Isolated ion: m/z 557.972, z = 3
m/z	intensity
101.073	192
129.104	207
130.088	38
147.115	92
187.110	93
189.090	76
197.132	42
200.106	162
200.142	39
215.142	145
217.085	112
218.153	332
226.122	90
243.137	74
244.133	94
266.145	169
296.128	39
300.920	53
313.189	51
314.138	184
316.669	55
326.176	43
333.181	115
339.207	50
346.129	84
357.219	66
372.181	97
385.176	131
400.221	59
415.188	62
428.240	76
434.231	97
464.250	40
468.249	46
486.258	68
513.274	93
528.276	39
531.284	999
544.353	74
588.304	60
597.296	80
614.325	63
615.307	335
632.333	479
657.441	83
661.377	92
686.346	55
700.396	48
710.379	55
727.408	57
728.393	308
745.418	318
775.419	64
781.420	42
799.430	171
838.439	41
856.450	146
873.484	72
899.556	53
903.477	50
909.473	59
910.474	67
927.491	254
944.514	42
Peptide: DKLEEIAQLTPTDAK (prob. 99%)
Elemental formula: C72H122N18O27 | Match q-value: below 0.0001 | Measured neutral mass: 1670.894 Da | Residues whose order the peaks leave open: D1-K2
Peak identities: y1 (147.115), y2 (218.153), y3 (333.181), y4 (434.231), y5 (531.284), y5++ (266.145), y6 (632.333), y6++ (316.669), y7 (745.418), y8 (873.484), y9 (944.514), b2 (244.133), b3 (357.219), b4 (486.258), b5 (615.307), b6 (728.393), b7 (799.430), b7++ (400.221), b8 (927.491), b8++ (464.250), y1-H2O (129.104), y1-NH3 (130.088), y2-H2O (200.142), y5-H2O (513.274), y6-H2O (614.325), y7-H2O (727.408), y8-NH3 (856.450), y8-H2O++ (428.240), b2-H2O (226.122), b3-H2O (339.207), b4-H2O (468.249), b5-H2O (597.296), b6-H2O (710.379), b7-H2O (781.420), b8-H2O (909.473), a6 (700.396), int TD-CO (189.090), int LT-H2O (197.132), int AQ (200.106), int LT (215.142), int TD (217.085), int LE (243.137), int PTD-H2O (296.128), int IAQ (313.189), int PTD (314.138), int LEE (372.181), int PTDA (385.176), int TPTD (415.188), immonium Q (101.073), b8-H2O M+1 (910.474)

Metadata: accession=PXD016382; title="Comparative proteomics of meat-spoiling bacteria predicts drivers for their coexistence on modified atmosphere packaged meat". Recorded for this sample: material: bacterial cells; medium: meat simulation medium; time: exponential growth phase. Peptides were generated by digestion with trypsin. Mass spectrometer: Q Exactive HF-X. Fragmentation method: HCD.